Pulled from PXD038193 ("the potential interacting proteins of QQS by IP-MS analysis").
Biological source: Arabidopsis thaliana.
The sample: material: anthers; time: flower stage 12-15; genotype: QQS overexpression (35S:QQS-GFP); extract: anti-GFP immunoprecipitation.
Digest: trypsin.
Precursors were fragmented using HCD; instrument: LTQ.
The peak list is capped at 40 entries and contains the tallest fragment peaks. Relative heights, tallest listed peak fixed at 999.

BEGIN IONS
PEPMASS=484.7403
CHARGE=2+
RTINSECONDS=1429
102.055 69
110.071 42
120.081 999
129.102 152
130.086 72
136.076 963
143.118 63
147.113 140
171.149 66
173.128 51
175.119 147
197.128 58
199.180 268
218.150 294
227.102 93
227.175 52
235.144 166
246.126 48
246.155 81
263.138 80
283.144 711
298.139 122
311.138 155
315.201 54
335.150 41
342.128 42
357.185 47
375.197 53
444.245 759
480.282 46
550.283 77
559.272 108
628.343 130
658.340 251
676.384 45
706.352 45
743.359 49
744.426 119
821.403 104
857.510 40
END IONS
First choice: FYVDPEAK (confidence 99%)
Modifications: none | Monoisotopic mass: 967.4651 Da | Bond coverage: 6 of 7 | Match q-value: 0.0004 | Neutral mass: 967.466 Da | Residues the ladder does not order: P5-E6
Ion assignments: imm(E) (102.055), imm(F) (120.081), y1-18 (129.102), y1-17 (130.086), imm(Y) (136.076), y1 (147.113), y2 (218.150), PE internal (227.102), YV-28 internal (235.144), YV internal (263.138), a2 (283.144), PEA internal (298.139), b2 (311.138), DPE internal (342.128), y4 (444.245), y5 (559.272), y6 (658.340), y7 (821.403)